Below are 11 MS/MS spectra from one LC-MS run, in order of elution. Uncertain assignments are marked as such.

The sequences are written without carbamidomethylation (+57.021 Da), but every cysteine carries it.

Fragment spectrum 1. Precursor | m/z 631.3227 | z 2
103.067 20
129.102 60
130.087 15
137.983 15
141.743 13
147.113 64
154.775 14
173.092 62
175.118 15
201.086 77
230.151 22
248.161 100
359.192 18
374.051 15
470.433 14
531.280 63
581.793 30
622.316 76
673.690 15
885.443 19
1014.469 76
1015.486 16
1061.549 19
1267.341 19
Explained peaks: y1 +K = 147.11; y2 +T = 248.16; y9 = 1061.55; y9^2+ = 531.28; b2 +AE = 201.09; b8 = 885.44; b9 +E = 1014.47; y1-H2O = 129.10; y1-NH3 = 130.09; y2-H2O = 230.15; y3-H2O = 359.19; a2 = 173.09; parent-H2O^2+ = 622.32
Putative IDs:
  AEAEAREKETK, 0.90
Chemical formula: C51H88N16O21 | Cleavages seen: 4 of 10

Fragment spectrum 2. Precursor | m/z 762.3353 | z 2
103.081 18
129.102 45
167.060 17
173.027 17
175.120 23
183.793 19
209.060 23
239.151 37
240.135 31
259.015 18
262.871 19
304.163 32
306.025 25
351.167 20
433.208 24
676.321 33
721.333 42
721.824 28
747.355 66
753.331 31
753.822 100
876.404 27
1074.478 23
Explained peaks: y1 +R = 175.12; y2 +E = 304.16; y3 +E = 433.21; y6 +ATA = 676.32; y7 +A = 747.36; y8 +E = 876.40; y10-CH4SO = 1074.48; b2-H2O = 239.15; b2-NH3 = 240.14; parent-H2O^2+ = 753.33; parent-NH3^2+ = 753.82
Putative IDs:
  QKEM[+15.9949]DEAATAEER, 0.99
Chemical formula: C59H98N18O27S | Cleavages seen: 6 of 12

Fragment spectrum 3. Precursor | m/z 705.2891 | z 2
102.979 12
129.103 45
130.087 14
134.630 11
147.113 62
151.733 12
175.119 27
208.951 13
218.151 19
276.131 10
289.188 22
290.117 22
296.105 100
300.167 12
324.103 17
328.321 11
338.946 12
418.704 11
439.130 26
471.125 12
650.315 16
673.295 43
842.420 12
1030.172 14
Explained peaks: y1 +K = 147.11; y2 +A = 218.15; y3 +A = 289.19; b2 +CY = 324.10; b3 +D = 439.13; y1-H2O = 129.10; y1-NH3 = 130.09; y6-CH4SO = 650.32; a2 = 296.11; parent-CH4SO^2+ = 673.30
Putative IDs:
  CYDEKM[+15.9949]YDAAK, 0.99
Chemical formula: C59H88N14O22S2 | Cleavages seen: 5 of 10

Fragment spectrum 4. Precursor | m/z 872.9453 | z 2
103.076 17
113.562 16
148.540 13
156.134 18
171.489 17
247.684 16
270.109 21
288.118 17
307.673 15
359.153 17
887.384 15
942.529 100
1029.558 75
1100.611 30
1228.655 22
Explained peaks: y9 = 942.53; y10 +S = 1029.56; y11 +A = 1100.61; y12 +Q = 1228.66; b3 +ASE = 288.12; b4 +A = 359.15; b3-H2O = 270.11
Putative IDs:
  ASEAASQASPSAVTSKPR, 0.90
Chemical formula: C71H121N23O28 | Cleavages seen: 6 of 17

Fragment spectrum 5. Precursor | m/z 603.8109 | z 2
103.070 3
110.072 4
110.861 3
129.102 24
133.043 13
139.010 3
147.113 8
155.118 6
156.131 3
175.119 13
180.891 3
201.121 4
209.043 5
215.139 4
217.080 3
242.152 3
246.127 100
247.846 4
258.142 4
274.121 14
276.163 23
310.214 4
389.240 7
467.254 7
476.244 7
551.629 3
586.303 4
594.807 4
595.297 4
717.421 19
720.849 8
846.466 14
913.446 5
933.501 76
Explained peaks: y1 +R = 175.12; y2 +T = 276.16; y4 +AE = 476.24; y6 +LK = 717.42; y7 +E = 846.47; y8 +S = 933.50; y8^2+ = 467.25; b2 +CI = 274.12; b8-H2O = 913.45; a1 = 133.04; a2 = 246.13; parent-H2O^2+ = 594.81; parent-NH3^2+ = 595.30; int. IS = 201.12; int. SE = 217.08
Putative IDs:
  CISELKAETR, 0.99
Chemical formula: C49H87N15O18S | Cleavages seen: 6 of 9

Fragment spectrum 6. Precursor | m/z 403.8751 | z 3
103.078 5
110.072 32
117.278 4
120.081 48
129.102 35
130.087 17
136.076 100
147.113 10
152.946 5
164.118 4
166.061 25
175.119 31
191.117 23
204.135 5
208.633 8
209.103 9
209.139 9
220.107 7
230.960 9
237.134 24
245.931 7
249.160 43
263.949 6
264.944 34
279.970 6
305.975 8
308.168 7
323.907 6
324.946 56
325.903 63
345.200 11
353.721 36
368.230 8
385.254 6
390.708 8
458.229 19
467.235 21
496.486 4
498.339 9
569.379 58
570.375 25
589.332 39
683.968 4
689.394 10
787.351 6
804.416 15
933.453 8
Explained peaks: y1 +K = 147.11; y2 +G = 204.14; y6 = 689.39; y6^2+ = 345.20; y7 +D = 804.42; y8 +E = 933.45; y8^2+ = 467.24; y1-H2O = 129.10; y1-NH3 = 130.09; y8-H2O^2+ = 458.23; a2 = 249.16; imm. Y = 136.08
Putative IDs:
  YIEDERLSGK, 0.99
Chemical formula: C52H84N14O19 | Cleavages seen: 5 of 9

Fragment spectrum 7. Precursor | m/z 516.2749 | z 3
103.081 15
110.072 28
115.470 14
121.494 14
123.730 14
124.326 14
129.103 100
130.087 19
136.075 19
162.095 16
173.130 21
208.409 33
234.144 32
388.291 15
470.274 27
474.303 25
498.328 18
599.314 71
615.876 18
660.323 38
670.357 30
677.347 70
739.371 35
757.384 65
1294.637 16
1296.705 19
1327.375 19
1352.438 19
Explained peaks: y2 +SK = 234.14; y6 = 677.35; b4 = 470.27; b5 +E = 599.31; b6 +A = 670.36; b7 +S = 757.38; y1-H2O = 129.10; y1-NH3 = 130.09; y6-NH3 = 660.32; b7-H2O = 739.37
Putative IDs:
  LRAEEASLQDSLSK, 0.90
Chemical formula: C64H111N19O25 | Cleavages seen: 6 of 13

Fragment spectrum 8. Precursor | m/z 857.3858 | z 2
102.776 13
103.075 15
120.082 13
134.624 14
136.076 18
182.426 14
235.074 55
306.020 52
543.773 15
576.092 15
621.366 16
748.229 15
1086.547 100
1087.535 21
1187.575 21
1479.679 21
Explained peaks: y9 = 1086.55; y9^2+ = 543.77; y10 +T = 1187.58; y12 +YE = 1479.68; b2 +SM[+15.9949] = 235.07; imm. Y = 136.08
Putative IDs:
  SM[+15.9949]YETPSLEQDLER, 0.60

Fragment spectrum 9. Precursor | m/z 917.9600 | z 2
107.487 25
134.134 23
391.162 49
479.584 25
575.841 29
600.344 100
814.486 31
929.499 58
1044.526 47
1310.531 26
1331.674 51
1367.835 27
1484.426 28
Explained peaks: y5 = 600.34; y8 +DTL = 929.50; y9 +D = 1044.53; y12 +STV = 1331.67; b4 = 391.16
Putative IDs:
  FAGDISTVDDTLPQSLR, 0.90
Chemical formula: C79H127N21O29 | Cleavages seen: 5 of 16

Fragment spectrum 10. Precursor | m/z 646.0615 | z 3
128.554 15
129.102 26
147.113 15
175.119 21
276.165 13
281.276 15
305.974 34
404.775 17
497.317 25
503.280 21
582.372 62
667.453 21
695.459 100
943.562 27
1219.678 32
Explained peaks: y1 +K = 147.11; y5 = 503.28; y9 = 943.56; b6 = 582.37; b7 +L = 695.46; b8^2+ +I = 404.78; b10^2+ +NA = 497.32; y1-H2O = 129.10
Putative IDs:
  RLAAVALINAAIQKGVAEK, 0.90
Chemical formula: C86H154N26O24 | Cleavages seen: 6 of 18

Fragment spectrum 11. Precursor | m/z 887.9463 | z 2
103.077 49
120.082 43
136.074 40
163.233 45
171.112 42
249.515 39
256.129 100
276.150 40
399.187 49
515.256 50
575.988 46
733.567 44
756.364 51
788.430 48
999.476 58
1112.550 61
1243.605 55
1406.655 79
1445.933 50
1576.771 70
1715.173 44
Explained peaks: y8 = 999.48; y9 +L = 1112.55; y10 +M = 1243.61; y11 +Y = 1406.66; y13 +GI = 1576.77; b3 +TPG = 256.13; a2 = 171.11; imm. F = 120.08; imm. Y = 136.07
Putative IDs:
  TPGIYMLIFDNTFSR, 0.90
Chemical formula: C82H123N19O23S | Cleavages seen: 6 of 14

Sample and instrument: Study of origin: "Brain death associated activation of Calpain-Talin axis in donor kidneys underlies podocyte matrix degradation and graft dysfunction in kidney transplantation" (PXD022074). Sample organism: Homo sapiens. The study asks whether proteolytic degradation of podocyte cytoskeletal proteins in kidneys donated after brain death relates to post-transplant graft dysfunction. Pooled donor kidney biopsies from suboptimal and good outcome groups were separated by SDS-PAGE, and gel lanes were cut into slices for protein topography and migration analysis (PROTOMAP). Each pool was run in two aliquot lanes. The sample: run type: fraction series; material: kidney cortex biopsy, pooled; fraction: gel slice 05. The peptides result from digestion with trypsin. The instrument was Q Exactive HF.